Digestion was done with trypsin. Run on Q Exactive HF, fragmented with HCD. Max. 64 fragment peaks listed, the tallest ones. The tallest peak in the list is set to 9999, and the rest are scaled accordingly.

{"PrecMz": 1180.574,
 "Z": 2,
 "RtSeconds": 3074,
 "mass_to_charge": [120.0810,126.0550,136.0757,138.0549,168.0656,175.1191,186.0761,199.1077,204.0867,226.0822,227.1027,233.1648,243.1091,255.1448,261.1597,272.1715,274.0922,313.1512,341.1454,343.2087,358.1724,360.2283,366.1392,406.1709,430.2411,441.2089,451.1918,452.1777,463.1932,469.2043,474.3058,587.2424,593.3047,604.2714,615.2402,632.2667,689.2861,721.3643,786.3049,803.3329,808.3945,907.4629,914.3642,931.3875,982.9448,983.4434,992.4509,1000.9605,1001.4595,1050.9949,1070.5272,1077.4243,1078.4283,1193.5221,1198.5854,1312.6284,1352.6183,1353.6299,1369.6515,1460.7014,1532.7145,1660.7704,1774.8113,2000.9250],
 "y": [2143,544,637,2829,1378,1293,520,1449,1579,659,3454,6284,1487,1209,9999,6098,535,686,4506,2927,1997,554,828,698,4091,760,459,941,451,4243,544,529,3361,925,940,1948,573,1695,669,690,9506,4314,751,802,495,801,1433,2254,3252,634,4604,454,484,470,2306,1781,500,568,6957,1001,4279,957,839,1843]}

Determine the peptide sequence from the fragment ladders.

Precursor: m/z 1180.574; charge: 2+; neutral mass: 2359.133 Da.

y ions read from the C-terminal end; the starting point is water plus a proton (19.018):
y1 175.1191: +156.1013 = R
y2 272.1715: +97.0524 = P
y3 343.2087: +71.0372 = A
y4 430.2411: +87.0324 = S
y5 593.3047: +163.0636 = Y
y6 721.3643: +128.0596 = Q
y7 808.3945: +87.0302 = S
y8 907.4629: +99.0684 = V
y9 1070.5272: +163.0643 = Y
y10 1198.5854: +128.0582 = Q
y11 1312.6284: +114.0430 = N
y12 1369.6515: +57.0231 = G
y13 1532.7145: +163.0630 = Y
y14 1660.7704: +128.0559 = Q
y15 1774.8113: +114.0409 = N
y17 2000.9250: +226.1137 = possibly E + P
Going from the last y ion to the whole peptide (MH+): 359.22 = a stretch of undetermined residues

b ladder, starting at 1.007 for a proton, read from the N-terminus:
b2 261.1597: +260.1524 = possibly F + L/I
b3 360.2283: +99.0686 = V

Sequence with mass gaps: [260.1524]V[226.1137]NQYGNQYVSQYSAPR.

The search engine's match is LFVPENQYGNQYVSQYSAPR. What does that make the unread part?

Gap 260.1524 -> LF (260.152)
Gap 226.1137 -> PE (226.095)
Its calculated mass is 2359.123 Da, and the precursor gives 2359.133.

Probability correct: 99%
Matched peaks:
immonium F	120.08
immonium Y	136.08
y1	175.12
int. PE-28	199.11
int. PE	227.10
a2	233.16
int. NQ	243.11
y2-17	255.14
b2	261.16
y2	272.17
int. PEN	341.15
y3	343.21
b3	360.23
int. NQY	406.17
y4	430.24
int. NQYG	463.19
int. PENQ	469.20
y5	593.30
int. PENQY	632.27
int. PENQYG	689.29
y6	721.36
y7	808.39
y8	907.46
y17-17^2	992.45
y17^2	1000.96
y17^2+i	1001.46
y9	1070.53
y10	1198.59
y11	1312.63
y12-17	1352.62
y12-17+i	1353.63
y12	1369.65
y13	1532.71
y14	1660.77
y15	1774.81
y17	2000.93